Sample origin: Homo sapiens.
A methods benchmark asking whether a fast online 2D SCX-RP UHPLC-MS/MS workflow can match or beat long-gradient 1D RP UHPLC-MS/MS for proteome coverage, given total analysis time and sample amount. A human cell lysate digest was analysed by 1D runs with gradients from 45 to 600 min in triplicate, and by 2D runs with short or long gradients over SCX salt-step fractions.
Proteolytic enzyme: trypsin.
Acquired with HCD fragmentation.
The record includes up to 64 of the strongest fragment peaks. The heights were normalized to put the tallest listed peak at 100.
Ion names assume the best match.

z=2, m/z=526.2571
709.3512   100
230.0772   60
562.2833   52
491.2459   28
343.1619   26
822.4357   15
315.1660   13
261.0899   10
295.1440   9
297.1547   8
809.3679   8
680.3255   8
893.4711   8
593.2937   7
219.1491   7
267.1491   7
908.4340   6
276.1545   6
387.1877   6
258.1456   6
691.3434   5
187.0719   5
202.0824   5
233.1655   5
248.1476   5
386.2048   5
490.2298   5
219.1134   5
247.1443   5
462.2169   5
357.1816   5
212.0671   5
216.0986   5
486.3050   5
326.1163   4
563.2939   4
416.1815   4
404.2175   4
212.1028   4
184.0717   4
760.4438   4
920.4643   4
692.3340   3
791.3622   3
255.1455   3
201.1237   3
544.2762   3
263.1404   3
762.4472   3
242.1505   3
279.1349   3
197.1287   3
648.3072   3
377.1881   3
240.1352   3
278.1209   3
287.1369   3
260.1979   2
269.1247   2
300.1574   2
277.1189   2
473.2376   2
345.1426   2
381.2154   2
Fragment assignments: y2 (276.15), y3 (404.22), y4 (491.25), y5 (562.28), y6 (709.35), y7 (822.44), y8 (893.47), b2 (230.08), b3 (343.16), b4 (490.23), y2-18 (258.15), y3-18 (386.20), y3-17 (387.19), y4-18 (473.24), y5-18 (544.28), y6-18 (691.34), b2-18 (212.07), a2 (202.08), a3 (315.17), internal-SQ (216.10), internal-FA (219.11), internal-ASQ-18 (269.12), internal-ASQ (287.14), internal-SQE (345.14)
Peptide: (carb)-DALFASQEK 99%
Elemental formula: C45H70N12O17
Theoretical neutral mass: 1050.4982 Da
Precursor mass error: +1.4 ppm
Organism: Homo sapiens
Stretches of unproven order: E8-K9